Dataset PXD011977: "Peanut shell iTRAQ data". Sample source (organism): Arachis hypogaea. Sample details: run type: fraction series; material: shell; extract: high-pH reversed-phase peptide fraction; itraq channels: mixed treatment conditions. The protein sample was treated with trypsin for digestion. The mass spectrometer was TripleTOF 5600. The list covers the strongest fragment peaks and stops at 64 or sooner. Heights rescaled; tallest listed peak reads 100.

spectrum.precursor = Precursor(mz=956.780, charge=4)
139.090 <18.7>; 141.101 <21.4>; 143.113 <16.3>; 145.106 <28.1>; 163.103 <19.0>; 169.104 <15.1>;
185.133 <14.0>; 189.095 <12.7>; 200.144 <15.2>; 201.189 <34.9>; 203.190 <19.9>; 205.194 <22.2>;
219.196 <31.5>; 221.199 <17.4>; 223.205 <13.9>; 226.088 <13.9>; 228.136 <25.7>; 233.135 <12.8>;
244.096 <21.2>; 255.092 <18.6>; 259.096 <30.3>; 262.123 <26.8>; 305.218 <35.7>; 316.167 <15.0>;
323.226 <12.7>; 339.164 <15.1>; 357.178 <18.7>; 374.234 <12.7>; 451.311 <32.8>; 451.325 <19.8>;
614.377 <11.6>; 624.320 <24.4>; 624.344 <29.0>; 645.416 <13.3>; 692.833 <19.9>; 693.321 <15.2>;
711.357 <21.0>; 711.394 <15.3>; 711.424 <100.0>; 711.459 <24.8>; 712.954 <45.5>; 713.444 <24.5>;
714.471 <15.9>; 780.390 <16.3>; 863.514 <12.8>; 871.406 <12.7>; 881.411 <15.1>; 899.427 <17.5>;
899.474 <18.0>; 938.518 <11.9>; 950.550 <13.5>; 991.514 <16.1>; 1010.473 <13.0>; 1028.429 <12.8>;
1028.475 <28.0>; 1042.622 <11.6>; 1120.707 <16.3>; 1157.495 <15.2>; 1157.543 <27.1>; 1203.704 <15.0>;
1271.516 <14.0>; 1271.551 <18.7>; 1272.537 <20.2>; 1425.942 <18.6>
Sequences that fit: {"[+304.2054]-STMSSTEENLENIAIFNVDPALK[+304.2054]PYK[+304.2054]": "90%"}
Formula: C149[13C]21H275N40[15N]3O53S | Calculated mass: 3823.0482 Da | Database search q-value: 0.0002 | Taxon: Arachis hypogaea | Measured neutral mass: 3823.091 Da | Residues the ladder does not order: S1-M3, S5-T6, L10-I13, A14-I15, F16-D19, P20-K23
Peak assignments: 451.33 y1; 614.38 y2; 711.42 y3; 712.95 y7++; 950.55 y11++; 1042.62 y13++; 624.34 b3; 711.36 b4; 899.43 b6; 1028.48 b7; 1157.54 b8; 1271.55 b9; 780.39 b5-H2O; 881.41 b6-H2O; 1010.47 b7-H2O; 714.47 int. PALK[+304.2054]